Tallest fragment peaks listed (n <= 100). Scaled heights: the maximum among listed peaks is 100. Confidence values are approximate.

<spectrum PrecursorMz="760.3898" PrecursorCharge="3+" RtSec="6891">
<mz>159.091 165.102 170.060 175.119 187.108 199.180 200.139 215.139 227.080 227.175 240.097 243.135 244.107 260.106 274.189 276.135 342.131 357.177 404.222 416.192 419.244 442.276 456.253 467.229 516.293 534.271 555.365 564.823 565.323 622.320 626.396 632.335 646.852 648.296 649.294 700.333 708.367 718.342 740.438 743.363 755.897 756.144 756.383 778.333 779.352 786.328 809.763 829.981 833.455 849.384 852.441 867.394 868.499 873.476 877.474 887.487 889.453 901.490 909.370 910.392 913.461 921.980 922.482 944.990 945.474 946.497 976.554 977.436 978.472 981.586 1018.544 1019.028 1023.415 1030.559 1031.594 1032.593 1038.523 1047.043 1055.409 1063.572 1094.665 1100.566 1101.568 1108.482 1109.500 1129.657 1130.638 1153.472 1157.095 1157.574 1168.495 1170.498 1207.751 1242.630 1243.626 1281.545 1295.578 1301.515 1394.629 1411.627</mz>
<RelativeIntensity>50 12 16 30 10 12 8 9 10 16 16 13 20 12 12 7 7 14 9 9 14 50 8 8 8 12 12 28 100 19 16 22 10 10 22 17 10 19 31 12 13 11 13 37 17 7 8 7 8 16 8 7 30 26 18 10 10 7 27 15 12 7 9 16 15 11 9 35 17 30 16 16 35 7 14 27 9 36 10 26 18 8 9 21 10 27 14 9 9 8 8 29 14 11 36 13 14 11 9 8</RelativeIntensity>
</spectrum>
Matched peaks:
mz,ion
175.119,y1+
274.189,y2+
442.276,y4+
555.365,y5+
626.396,y6+
740.438,y7+
868.499,y8+
981.586,y9+
1094.665,y10+
1207.751,y11+
829.981,y15++
887.487,y16++
944.990,y17++
1018.544,y18++
1047.043,y19++
244.107,b2+
1038.523,y19-NH3++
1281.545,b11-NH3+
1394.629,b12-NH3+
159.091,imm W
Best candidate: WGFDDEANHLLLQNALPAVR
Match probability: 99%
PTMs: none; Chemical formula: C103H155N29O30; Mass error: -0.8 ppm; Share of listed intensity explained: 26%; Bonds covered: 15 of 19; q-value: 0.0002; Residues the ladder does not order: E6-H9, P17-A18

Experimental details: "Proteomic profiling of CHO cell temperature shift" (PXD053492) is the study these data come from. Sample organism: Cricetulus griseus. Sample conditions: strain: CHO-K1 (monoclonal antibody producing); material: cells; medium: SFM-II; treatment: 37 °C (no shift). Enzyme: trypsin. MS/MS on Orbitrap Eclipse, fragmentation by HCD.